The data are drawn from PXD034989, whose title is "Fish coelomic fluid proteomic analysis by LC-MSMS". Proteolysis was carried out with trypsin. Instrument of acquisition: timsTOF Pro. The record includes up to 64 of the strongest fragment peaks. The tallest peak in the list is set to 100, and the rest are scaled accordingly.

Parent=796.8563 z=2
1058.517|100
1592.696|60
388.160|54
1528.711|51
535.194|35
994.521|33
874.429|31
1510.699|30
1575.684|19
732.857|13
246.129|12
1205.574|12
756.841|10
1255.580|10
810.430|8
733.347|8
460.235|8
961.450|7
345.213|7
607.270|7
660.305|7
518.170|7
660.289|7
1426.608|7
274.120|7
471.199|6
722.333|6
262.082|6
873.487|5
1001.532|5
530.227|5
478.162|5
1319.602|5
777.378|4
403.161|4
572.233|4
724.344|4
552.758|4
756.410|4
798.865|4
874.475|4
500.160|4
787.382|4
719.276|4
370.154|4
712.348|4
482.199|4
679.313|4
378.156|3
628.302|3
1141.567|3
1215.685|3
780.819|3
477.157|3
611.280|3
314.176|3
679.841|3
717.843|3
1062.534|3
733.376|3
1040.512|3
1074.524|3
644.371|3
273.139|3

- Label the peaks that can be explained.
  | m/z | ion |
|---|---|
| 345.213 | y3 +PTK |
| 460.235 | y4 +D |
| 607.270 | y5 +M(ox) |
| 777.378 | y7 +AV |
| 874.429 | y8 +P |
| 961.450 | y9 +S |
| 1058.517 | y10 +P |
| 1205.574 | y11 +M(ox) |
| 1319.602 | y12 +N |
| 660.305 | y12 2+ |
| 274.120 | b2 +C(cam)L |
| 388.160 | b3 +N |
| 535.194 | b4 +M(ox) |
| 719.276 | b6 +PS |
| 810.430 | y8-CH4SO |
| 1040.512 | y10-H2O |
| 628.302 | y12-CH4SO 2+ |
| 370.154 | b3-H2O |
| 471.199 | b4-CH4SO |
| 518.170 | b4-NH3 |
| 246.129 | a2 |
| 1592.696 | precursor |
| 262.082 | int(NM(ox)) |
| 530.227 | int(PAVM(ox)D) |

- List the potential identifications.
  C(cam)LNM(ox)PSPAVM(ox)DPTK
Confidence: 99%
Other contenders: none close

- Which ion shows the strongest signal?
  The peak at m/z 1058.517 comes from y10, that is, the last 10 residues (PSPAVMDPTK), charge 1+.

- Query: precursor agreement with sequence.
  The theoretical value, m/z 796.8595, yields a relative error of -4.0 ppm.